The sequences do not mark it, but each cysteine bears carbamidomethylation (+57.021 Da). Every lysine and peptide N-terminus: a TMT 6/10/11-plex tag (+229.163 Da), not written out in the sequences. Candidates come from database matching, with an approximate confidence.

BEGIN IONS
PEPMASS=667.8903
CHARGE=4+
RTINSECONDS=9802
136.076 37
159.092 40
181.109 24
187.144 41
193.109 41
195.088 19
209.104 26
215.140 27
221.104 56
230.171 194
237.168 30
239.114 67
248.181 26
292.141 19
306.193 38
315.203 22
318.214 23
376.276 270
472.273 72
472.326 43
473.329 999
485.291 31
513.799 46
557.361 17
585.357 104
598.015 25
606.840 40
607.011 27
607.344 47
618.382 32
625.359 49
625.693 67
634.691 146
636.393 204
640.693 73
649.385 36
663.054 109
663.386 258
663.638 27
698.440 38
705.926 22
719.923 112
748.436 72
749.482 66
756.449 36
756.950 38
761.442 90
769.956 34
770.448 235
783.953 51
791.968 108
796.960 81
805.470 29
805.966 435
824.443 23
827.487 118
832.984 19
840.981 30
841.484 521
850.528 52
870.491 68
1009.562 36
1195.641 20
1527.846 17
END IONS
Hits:
1) GGGALLGDRWILTAAHTIYPK - 50%
2) GGGALLGDRWILTAAHTLYPK - 50%
Peaks accounted for, taking the likeliest candidate: 473.33: y2, 841.48: b15^2+, 805.97: b14^2+, 376.28: y1, 663.39: b11^2+, 770.45: b13^2+, 636.39: y3, 230.17: intact tag, 719.92: b12^2+, 585.36: b5, 761.44: b13-H2O^2+, 796.96: b14-H2O^2+, 640.69: b17^3+, 472.27: b4, 870.49: b8, 239.11: int. HT, 749.48: y4, 221.10: int. HT-H2O, 850.53: y5, 607.34: y9-NH3^2+, 513.80: b9^2+, 187.14: int. LT-CO, 159.09: Imm-W, 606.84: b10^2+, 698.44: b6, 136.08: Imm-Y, 1009.56: b9-NH3, 618.38: y3-H2O, 485.29: y6-H2O^2+, 237.17: y2^2+, 215.14: int. LT, 607.01: b16^3+, 663.64: prec-NH3^4+, 209.10: int. AH, 181.11: int. AH-CO, 1195.64: b10-NH3, 557.36: a5

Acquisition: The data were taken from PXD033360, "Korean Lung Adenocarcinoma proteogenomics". Organism of origin: Homo sapiens. Sample details: material: lung tissue; clinical group: never-smoker lung adenocarcinoma without EGFR or ALK alteration; extract: tryptic peptides, high-pH reversed-phase fraction, global proteome; fraction: 24. The proteins were cleaved with trypsin. MS/MS on Q Exactive, fragmentation by HCD.